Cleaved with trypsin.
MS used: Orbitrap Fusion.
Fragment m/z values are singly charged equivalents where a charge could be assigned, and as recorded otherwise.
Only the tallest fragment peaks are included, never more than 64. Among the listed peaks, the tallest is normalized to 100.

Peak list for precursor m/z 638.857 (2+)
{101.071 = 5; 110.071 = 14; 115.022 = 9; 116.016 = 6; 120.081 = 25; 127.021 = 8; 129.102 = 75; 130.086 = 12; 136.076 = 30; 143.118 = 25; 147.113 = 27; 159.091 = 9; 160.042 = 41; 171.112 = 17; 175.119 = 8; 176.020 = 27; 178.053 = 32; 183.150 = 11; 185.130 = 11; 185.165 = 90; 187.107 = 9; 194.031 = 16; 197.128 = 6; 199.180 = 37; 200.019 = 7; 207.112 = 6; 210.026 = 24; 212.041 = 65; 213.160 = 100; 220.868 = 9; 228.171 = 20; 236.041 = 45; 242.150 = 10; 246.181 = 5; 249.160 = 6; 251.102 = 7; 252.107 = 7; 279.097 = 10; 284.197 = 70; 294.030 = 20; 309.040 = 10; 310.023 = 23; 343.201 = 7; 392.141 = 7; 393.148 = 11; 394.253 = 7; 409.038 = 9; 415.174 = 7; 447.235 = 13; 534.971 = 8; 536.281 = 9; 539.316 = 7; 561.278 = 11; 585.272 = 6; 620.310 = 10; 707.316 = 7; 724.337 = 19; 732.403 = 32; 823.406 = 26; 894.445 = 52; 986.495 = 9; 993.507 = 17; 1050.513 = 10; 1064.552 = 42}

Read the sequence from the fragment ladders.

For the precursor at m/z 638.857 in charge state 2+, the neutral mass is 1275.699 Da.

The y ions, taken from the C-terminus, build up from water plus a proton (19.018):
y1 147.113: +128.095 = K
y3 447.235: +300.122 = tentatively H + Y, or N + W, order unknown
y4 561.278: +114.043 = N
y5 724.337: +163.059 = Y
y6 823.406: +99.069 = V
y7 894.445: +71.039 = A
y8 993.507: +99.062 = V
y9 1064.552: +71.045 = A
What is left from the last y ion to MH+: 212.15 = tentatively L/I + V, order unknown

b ladder, read from the N-terminal end, beginning with a proton (1.007):
b2 213.160: +212.153 = tentatively L/I + V, order unknown
b3 284.197: +71.037 = A

Result: <gap 212.153>AVAVYN<gap 300.122>K, incomplete where a mass is shown.

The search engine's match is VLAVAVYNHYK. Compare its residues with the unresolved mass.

VL weighs 212.152, for the gap of 212.153.
HY weighs 300.122, for the gap of 300.122.
Total: 1275.698 Da calculated, 1275.699 Da from the precursor.

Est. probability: 99%
Ions assigned:
213.160 → b2+
185.165 → a2+
129.102 → y1-H2O+
284.197 → b3+
894.445 → y7+
1064.552 → y9+
136.076 → imm(Y)
147.113 → y1+
823.406 → y6+
143.118 → int(AV-CO)
724.337 → y5+
171.112 → int(AV)
993.507 → y8+
110.071 → imm(H)
447.235 → y3+
130.086 → y1-NH3+
561.278 → y4+
185.130 → int(LA)
242.150 → int(AVA)
252.107 → int(NH)
415.174 → int(YNH)
707.316 → y5-NH3+